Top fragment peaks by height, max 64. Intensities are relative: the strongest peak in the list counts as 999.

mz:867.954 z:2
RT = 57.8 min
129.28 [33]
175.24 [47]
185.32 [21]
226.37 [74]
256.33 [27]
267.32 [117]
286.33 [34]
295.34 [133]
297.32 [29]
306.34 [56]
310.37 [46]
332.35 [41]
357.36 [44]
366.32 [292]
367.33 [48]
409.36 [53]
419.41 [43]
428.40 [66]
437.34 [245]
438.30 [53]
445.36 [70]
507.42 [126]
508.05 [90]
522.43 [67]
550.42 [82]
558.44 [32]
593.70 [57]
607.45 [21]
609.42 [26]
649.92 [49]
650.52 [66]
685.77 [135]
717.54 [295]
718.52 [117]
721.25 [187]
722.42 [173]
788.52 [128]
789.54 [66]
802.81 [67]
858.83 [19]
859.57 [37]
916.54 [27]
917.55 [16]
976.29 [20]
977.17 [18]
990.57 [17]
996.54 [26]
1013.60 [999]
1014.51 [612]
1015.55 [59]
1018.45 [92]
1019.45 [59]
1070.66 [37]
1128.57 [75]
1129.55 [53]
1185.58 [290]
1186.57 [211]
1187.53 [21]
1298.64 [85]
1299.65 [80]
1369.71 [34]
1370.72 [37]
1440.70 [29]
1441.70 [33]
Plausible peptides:
1) MYAALGDPKAPGLGAFR (firm)
Modified residues: none
Share of listed intensity explained: 80%
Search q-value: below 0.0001
Protein match: DNA-dependent protein kinase catalytic subunit (PRKDC, P78527)
Organism: Homo sapiens
Observed mass: 1733.893 Da
Residues the ladder does not order: P11-F16
Peak labels:
- 1013.60: y10
- 1014.51: y10 M+1
- 717.54: y7
- 366.32: b3
- 1185.58: y12
- 437.34: b4
- 1186.57: y12 M+1
- 721.25: y15++
- 685.77: y14++
- 295.34: b2
- 788.52: y8
- 507.42: y10++
- 267.32: a2
- 718.52: y7 M+1
- 1018.45: b10
- 1298.64: y13
- 550.42: b5
- 1299.65: y13 M+1
- 1128.57: y11
- 802.81: y16++
- 522.43: a5
- 789.54: y8 M+1
- 1019.45: b10 M+1
- 593.70: y12++
- 1129.55: y11 M+1
- 438.30: b4 M+1
- 409.36: a4
- 649.92: y13++
- 367.33: b3 M+1
- 175.24: y1
- 419.41: b4-H2O
- 1369.71: y14
- 916.54: y9
- 996.54: y10-NH3
- 607.45: b6
- 917.55: y9 M+1

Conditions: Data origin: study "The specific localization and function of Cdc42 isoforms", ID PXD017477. The sample was obtained from Homo sapiens. The study asks whether the two splice isoforms of CDC42, the ubiquitous (CDC42u) and the brain isoform (CDC42b), bind different partners. GFP-tagged constitutively active forms of each isoform, and a GFP-only control, were expressed in HEK cells and pulled down with GFP-Trap beads. Co-precipitated proteins were identified by LC-MS/MS with 4 replicates per condition. Sample conditions: strain: HEK; material: cell lysate; extract: GFP-Trap immunoprecipitation, on-bead trypsin/LysC digest; time: 2 days after transfection. Proteins were cut into peptides with trypsin. MS instrument: Orbitrap Fusion | fragmentation: HCD. Fragment m/z values are accurate only to about 0.5.